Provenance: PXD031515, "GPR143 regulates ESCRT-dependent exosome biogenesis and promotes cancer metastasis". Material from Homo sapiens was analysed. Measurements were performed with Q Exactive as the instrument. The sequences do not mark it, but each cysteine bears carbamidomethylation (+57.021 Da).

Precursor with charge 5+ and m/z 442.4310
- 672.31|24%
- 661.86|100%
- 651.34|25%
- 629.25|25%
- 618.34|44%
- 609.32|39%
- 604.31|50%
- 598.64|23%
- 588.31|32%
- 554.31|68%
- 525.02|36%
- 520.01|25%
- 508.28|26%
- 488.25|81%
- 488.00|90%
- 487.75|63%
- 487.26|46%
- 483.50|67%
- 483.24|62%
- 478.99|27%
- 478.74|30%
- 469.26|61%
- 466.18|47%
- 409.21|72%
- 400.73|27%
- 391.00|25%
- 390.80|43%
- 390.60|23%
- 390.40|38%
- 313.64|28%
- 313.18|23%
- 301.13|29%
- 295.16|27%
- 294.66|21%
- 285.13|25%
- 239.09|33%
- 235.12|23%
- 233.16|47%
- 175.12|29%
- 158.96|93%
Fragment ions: none made
Likeliest peptide: no peptide assigned
Measured neutral mass: 2207.119 Da